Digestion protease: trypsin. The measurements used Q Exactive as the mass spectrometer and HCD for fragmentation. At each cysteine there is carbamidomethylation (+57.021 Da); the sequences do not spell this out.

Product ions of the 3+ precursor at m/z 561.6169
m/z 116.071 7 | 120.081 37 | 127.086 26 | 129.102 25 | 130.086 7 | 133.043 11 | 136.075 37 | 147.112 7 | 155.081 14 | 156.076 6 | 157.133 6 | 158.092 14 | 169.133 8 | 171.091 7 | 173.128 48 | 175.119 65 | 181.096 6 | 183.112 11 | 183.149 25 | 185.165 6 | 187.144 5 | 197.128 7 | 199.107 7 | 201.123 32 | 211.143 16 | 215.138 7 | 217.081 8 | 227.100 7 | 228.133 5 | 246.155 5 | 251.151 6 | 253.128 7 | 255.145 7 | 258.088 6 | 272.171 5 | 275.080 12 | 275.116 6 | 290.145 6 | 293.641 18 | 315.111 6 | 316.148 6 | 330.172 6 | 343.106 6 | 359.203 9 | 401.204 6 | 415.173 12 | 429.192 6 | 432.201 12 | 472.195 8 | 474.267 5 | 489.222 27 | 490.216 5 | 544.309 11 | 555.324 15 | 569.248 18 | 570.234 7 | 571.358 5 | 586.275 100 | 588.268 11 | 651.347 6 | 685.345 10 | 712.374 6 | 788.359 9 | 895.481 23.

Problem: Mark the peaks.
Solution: [(175.12, "y1 +R"), (432.20, "y3 +PC"), (489.22, "y4 +G"), (586.28, "y5 +P"), (293.64, "y5²⁺"), (685.35, "y6 +V"), (895.48, "y8 +PI"), (201.12, "b2 +TV"), (401.20, "b4 +EA"), (788.36, "b7 +CNL"), (158.09, "y1-NH3"), (415.17, "y3-NH3"), (472.20, "y4-NH3"), (569.25, "y5-NH3"), (183.11, "b2-H2O"), (173.13, "a2"), (127.09, "int PG-CO"), (155.08, "int PG"), (169.13, "int VP-CO"), (183.15, "int LP-CO"), (197.13, "int VP"), (211.14, "int LP"), (228.13, "int NL"), (258.09, "int PC"), (275.08, "int CN"), (315.11, "int GPC"), (133.04, "Imm-C(cam)")]

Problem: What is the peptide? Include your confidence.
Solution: TVEACNLPIVPGPCR (99%)

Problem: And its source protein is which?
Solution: Protein AMBP (AMBP, A0A6I9IF74), residues 283 to 297.

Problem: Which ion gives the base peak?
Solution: m/z 586.275 is labelled y5, which refers to the last 5 residues (PGPCR), charge 1+.